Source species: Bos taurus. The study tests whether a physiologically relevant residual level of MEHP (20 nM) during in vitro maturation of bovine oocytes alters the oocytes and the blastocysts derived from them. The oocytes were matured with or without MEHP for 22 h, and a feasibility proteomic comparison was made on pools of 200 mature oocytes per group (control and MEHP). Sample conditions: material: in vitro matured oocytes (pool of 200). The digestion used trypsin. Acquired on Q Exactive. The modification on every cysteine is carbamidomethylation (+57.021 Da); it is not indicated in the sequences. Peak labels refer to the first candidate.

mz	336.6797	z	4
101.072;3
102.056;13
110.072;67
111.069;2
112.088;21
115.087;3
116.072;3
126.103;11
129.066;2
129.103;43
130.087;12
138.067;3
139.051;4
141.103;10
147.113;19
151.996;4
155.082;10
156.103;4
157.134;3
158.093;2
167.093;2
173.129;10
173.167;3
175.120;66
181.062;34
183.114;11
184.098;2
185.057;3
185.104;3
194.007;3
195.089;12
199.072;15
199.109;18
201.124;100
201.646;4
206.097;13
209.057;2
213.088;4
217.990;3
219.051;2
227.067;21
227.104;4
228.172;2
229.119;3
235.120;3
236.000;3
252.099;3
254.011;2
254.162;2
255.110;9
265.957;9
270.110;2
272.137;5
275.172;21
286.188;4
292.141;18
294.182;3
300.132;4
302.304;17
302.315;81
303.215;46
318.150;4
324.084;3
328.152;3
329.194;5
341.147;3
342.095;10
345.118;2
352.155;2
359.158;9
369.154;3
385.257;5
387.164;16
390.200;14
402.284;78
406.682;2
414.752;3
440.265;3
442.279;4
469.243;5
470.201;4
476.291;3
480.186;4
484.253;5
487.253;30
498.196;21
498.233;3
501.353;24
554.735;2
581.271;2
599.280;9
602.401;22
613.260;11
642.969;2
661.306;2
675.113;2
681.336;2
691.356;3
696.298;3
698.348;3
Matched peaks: y3 402.284 | y1 175.120 | y2 303.215 | y4 501.353 | y5 602.401 | b2-H2O 227.067 | imm(R-NH3) 112.088 | b4-H2O 498.196 | DDR internal 387.164 | a1 102.056 | b5 613.260 | b3-H2O 342.095 | y3-NH3 385.257 | RPET internal 484.253 | y2-NH3 286.188 | y3²⁺ 201.646 | DRPE internal 498.233 | PET internal 328.152 | y7²⁺ 414.752 | y1-NH3 158.093
Best hit: EDDRPETVVKR, almost certain, 99%
Modifications: none
Monoisotopic mass: 1342.6841 Da
Error: +4.2 ppm
Explained intensity: 33%
Backbone bonds with an ion: 7 of 10
Taxon: Bos taurus
Observed mass: 1342.690 Da
Residues the ladder does not order: E1-R4